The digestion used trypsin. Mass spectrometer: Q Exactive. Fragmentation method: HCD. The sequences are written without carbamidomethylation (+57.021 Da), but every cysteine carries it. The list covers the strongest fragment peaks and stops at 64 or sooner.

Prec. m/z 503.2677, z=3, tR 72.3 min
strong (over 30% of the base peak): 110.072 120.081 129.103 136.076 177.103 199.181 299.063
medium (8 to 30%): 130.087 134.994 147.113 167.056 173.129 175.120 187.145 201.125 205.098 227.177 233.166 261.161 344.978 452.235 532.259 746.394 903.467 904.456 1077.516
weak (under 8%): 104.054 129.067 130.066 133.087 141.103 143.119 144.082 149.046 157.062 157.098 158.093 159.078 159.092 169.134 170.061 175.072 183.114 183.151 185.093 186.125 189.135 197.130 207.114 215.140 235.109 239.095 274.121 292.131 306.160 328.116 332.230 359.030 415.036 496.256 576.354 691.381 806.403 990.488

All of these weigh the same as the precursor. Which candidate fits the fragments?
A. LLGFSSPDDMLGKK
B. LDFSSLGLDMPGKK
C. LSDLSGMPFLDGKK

(A)

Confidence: high
Fragment assignments: {"y1": 147.113, "y3": 332.230, "y5": 576.354, "y6": 691.381, "y7": 806.403, "y8": 903.467, "y8++": 452.235, "y9": 990.488, "y10": 1077.516, "b2": 227.177, "y1-H2O": 129.103, "y1-NH3": 130.087, "a2": 199.181, "internal-GFS-H2O": 274.121, "internal-GFS": 292.131, "internal-PDD": 328.116, "imm(M)": 104.054, "imm(F)": 120.081}